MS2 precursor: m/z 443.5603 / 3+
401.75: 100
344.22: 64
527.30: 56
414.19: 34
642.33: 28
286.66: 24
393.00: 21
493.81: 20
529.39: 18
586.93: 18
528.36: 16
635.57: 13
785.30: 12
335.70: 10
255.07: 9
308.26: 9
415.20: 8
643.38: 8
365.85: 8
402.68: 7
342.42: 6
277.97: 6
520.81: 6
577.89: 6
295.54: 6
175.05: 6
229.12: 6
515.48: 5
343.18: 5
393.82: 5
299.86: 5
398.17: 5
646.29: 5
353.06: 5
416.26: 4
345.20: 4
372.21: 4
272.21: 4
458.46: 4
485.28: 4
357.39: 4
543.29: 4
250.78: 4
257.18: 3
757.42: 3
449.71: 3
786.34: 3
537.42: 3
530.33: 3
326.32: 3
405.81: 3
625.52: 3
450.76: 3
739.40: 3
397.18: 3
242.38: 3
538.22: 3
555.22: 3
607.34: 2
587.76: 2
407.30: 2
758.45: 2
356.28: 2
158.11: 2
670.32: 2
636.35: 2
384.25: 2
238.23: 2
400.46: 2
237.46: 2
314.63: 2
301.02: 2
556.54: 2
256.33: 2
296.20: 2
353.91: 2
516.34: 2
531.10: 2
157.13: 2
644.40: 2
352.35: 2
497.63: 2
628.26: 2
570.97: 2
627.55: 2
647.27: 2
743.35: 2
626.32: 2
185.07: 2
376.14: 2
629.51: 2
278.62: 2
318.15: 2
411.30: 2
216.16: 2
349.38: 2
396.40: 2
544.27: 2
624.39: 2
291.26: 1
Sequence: RSGRDDDIAAPR (prob. 99%)
Monoisotopic mass: 1327.6593 Da
Explained intensity: 63%
Bond coverage: 8 of 11
Order not shown by the fragments: S2-D5
Identified fragments: 175.05 (y1); 255.07 (y2-NH3); 272.21 (y2); 286.66 (b5++); 344.22 (b6++); 393.00 (b7-H2O++ or b7-NH3++); 401.75 (b7++); 414.19 (y4); 415.20 (y4 M+1); 493.81 (b9++); 527.30 (y5); 528.36 (y5 M+1); 529.39 (b10++); 586.93 (y11++); 642.33 (y6); 643.38 (y6 M+1); 757.42 (y7); 785.30 (b7-NH3); 786.34 (b7-NH3 M+1)

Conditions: The biological material was derived from Trypanosoma cruzi Dm28c. Sample conditions: strain: Dm28c; treatment: pull-down bait TcSub2. Protease for the digest: trypsin. Instrument | LTQ Orbitrap XL ETD. Fragment m/z values are accurate only to about 0.5.